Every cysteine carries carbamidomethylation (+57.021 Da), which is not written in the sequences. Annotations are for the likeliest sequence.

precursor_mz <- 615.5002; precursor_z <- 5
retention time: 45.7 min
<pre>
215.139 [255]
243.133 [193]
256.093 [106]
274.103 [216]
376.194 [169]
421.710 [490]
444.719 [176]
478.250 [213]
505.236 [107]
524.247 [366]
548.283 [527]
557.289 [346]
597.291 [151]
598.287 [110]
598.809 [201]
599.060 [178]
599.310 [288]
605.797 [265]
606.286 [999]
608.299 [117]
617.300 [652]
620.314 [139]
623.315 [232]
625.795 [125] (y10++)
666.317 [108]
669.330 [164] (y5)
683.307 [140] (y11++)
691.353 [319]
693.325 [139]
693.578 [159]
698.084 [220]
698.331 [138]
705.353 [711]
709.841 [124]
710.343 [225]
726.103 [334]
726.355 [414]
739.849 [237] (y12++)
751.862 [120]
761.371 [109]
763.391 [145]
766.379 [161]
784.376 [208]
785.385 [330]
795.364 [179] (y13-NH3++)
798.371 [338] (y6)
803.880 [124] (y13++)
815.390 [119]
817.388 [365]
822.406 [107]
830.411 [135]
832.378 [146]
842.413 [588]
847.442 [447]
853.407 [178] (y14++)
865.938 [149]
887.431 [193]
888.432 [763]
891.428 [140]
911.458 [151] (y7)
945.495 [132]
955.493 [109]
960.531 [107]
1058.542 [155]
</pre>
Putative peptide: ATLEM(ox)VNHEKAQVQLDSDHLEEDIHR - 90%
Modifications: oxidation on M5 | Elemental formula: C128H205N39O47S | Intensity explained: 10% | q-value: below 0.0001 | Precursor neutral mass: 3072.465 Da | Residues the ladder does not order: A1-Q12, S17-H19, E22-R26

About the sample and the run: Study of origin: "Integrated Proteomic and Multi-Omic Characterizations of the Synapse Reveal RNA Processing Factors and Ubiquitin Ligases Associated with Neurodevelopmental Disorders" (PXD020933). The study's record names Homo sapiens and Mus musculus. The study maps the composition of the excitatory synapse by proteomics of postsynaptic density (PSD) preparations from human iPSC-derived induced neurons and third-trimester fetal human cortex. It also maps the interactors of the neurodevelopmental disorder proteins CUL3 and DDX3X by immunoprecipitation from adult mouse cortex, with IgG as control. Conditions of this sample: strain: hiPSC-derived induced neurons; material: induced neurons; time: 3 weeks; extract: postsynaptic density fraction. Protease: trypsin. Mass spectrometer Q Exactive, fragmentation HCD.